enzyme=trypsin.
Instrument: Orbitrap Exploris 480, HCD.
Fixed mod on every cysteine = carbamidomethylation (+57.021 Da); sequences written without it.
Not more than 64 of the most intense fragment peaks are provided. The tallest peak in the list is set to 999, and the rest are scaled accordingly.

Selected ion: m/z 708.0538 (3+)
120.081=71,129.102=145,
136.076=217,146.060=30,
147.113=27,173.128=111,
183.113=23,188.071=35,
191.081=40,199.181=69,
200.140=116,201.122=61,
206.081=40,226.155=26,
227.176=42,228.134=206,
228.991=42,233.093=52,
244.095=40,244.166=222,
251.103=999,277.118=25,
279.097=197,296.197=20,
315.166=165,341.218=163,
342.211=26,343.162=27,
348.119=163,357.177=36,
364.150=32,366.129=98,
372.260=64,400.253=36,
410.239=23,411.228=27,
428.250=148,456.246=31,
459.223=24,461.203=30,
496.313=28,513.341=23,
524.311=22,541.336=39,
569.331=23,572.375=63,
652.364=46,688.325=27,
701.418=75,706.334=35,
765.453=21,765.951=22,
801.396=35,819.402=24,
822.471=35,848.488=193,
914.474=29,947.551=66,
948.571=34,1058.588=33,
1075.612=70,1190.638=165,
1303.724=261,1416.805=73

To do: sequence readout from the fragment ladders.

From precursor m/z 708.0538 and charge 3+, the neutral mass comes to 2121.140 Da.

The y series goes from the C-terminus, and its starting value is water plus a proton (19.018):
y1 147.113: +128.095 = K
y2 244.166: +97.053 = P
y3 372.260: +128.094 = K
y5 572.375: +200.115 = a gap consistent with L/I + S, or T + V
y6 701.418: +129.043 = E
y7 848.488: +147.070 = F
y8 947.551: +99.063 = V
y9 1075.612: +128.061 = Q
y10 1190.638: +115.026 = D
y11 1303.724: +113.086 = L/I
y12 1416.805: +113.081 = L/I
Step from the last y ion to MH+: 705.34 = an open gap

b series, read from the N-terminus, beginning at a proton (1.007):
b2 279.097: +278.090 = a gap consistent with D + Y, or F + M, or M + M(+15.99)
b3 366.129: +87.032 = S
b? 706.334: +340.205 = an open gap

What the steps support is [gap 278.090]S[gap 340.205]LLDQVFE[gap 200.115]KPK; they leave the rest open. L is written for L/I.

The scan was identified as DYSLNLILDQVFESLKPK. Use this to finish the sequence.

DY accounts for the 278.090 gap (calc. 278.090).
LNL accounts for the 340.205 gap (calc. 340.211).
SL accounts for the 200.115 gap (calc. 200.116).
Total: 2121.136 Da calculated, 2121.140 Da from the precursor.

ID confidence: high, 99%
Annotated peaks: [(120.081, "imm F"), (129.102, "y1-18"), (136.076, "imm Y"), (147.113, "y1"), (173.128, "SL-28 internal"), (183.113, "SL-18 internal"), (199.181, "LI-28 internal"), (200.140, "LN-28 internal"), (201.122, "SL internal"), (226.155, "y2-18"), (227.176, "LI internal"), (228.134, "LN internal"), (244.166, "y2"), (251.103, "a2"), (277.118, "FE internal"), (279.097, "b2"), (315.166, "SLN internal"), (341.218, "LNL internal"), (342.211, "y6-18^2"), (343.162, "DQV internal"), (348.119, "b3-18"), (357.177, "LDQ internal"), (364.150, "FES internal"), (366.129, "b3"), (372.260, "y3"), (428.250, "SLNL internal"), (456.246, "LDQV internal"), (461.203, "b4-18"), (572.375, "y5"), (652.364, "y11^2"), (688.325, "b6-18"), (701.418, "y6"), (706.334, "b6"), (765.453, "y13^2"), (765.951, "y13^2 iso1"), (822.471, "y14^2"), (848.488, "y7"), (947.551, "y8"), (1058.588, "y9-17"), (1075.612, "y9"), (1190.638, "y10"), (1303.724, "y11"), (1416.805, "y12")]